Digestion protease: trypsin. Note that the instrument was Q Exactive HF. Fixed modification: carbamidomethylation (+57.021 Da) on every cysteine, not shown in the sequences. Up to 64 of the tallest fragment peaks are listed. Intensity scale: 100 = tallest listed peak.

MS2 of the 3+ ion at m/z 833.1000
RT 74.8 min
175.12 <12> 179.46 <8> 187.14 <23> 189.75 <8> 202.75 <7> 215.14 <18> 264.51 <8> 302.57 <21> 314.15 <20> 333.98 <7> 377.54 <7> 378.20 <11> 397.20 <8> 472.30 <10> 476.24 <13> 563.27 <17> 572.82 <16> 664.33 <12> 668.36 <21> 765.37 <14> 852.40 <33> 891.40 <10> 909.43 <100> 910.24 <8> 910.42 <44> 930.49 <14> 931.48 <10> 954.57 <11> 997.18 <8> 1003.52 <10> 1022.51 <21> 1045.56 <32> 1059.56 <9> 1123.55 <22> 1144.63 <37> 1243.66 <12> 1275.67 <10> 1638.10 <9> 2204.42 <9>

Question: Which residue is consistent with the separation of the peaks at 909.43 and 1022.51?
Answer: They sit 113.08 apart, and that matches leucine or isoleucine (L/I) (residue mass 113.08).

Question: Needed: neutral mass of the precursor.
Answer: It is 2496.278 Da, since (m/z − 1.00728) × 3 gives that value.

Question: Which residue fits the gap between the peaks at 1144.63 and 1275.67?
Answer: The difference is 131.04, which corresponds to methionine (M), residue mass 131.04.

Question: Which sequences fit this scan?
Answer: {"TIYVKPDDIVMVTLGSTTSATER": "99%"}

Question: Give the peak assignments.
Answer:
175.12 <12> [y1] 179.46 <8> [none] 187.14 <23> [a2] 189.75 <8> [none] 202.75 <7> [none] 215.14 <18> [b2] 264.51 <8> [none] 302.57 <21> [none] 314.15 <20> [none] 333.98 <7> [none] 377.54 <7> [none] 378.20 <11> [b3] 397.20 <8> [none] 472.30 <10> [none] 476.24 <13> [y4] 563.27 <17> [y5] 572.82 <16> [b10^2+] 664.33 <12> [y6] 668.36 <21> [none] 765.37 <14> [y7] 852.40 <33> [y8] 891.40 <10> [none] 909.43 <100> [y9] 910.24 <8> [none] 910.42 <44> [none] 930.49 <14> [none] 931.48 <10> [none] 954.57 <11> [none] 997.18 <8> [none] 1003.52 <10> [none] 1022.51 <21> [y10] 1045.56 <32> [b9] 1059.56 <9> [none] 1123.55 <22> [y11] 1144.63 <37> [b10] 1243.66 <12> [none] 1275.67 <10> [b11] 1638.10 <9> [none] 2204.42 <9> [none]

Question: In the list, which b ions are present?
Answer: b2, b3, b9, b10 and b11.

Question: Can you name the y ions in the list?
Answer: y1, y4, y5, y6, y7, y8, y9, y10 and y11.

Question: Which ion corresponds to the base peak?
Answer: The peak at m/z 909.43 is assigned to y9, which represents the last 9 residues (GSTTSATER), charge 1+.